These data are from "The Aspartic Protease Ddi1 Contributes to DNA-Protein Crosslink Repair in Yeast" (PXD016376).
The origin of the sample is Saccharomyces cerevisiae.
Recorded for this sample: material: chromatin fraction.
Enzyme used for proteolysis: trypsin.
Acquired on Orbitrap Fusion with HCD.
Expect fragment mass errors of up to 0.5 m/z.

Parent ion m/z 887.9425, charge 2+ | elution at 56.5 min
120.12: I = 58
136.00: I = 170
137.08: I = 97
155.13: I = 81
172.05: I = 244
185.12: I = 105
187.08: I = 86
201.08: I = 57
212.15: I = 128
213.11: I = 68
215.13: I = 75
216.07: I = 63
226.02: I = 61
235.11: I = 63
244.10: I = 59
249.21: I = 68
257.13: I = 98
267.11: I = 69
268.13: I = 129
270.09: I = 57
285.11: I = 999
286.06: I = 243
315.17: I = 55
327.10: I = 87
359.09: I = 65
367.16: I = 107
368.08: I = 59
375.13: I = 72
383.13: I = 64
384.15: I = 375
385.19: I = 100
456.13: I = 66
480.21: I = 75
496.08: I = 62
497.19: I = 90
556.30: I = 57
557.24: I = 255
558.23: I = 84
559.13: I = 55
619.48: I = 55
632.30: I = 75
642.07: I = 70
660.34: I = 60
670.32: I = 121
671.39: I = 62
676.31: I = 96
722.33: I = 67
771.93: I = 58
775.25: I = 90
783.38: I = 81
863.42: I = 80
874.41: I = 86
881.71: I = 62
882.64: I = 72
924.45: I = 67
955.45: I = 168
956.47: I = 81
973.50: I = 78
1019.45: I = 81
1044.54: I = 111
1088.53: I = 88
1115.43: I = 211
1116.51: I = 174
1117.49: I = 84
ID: NGLVLYC[+57.0215]GDIITEDGK[+8.0142] (very strong)
Mods: carbamidomethylation on C7 and a heavy SILAC label on K16; Monoisotopic mass: 1773.8699 Da; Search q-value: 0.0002
Marked peaks: 285.11 b3, 384.15 b4, 557.24 y5, 172.05 b2, 1115.43 y10, 1116.51 y10 13C, 136.00 Y immonium, 955.45 y9, 268.13 b3-NH3, 212.15 y2, 670.32 y6, 367.16 b4-NH3, 385.19 b4 13C, 257.13 a3, 497.19 b5, 1088.53 b10-NH3, 327.10 y3, 155.13 y1, 956.47 y9 13C, 783.38 y7, 632.30 a6, 480.21 b5-NH3, 267.11 b3-H2O, 456.13 y4, 671.39 y6 13C, 660.34 b6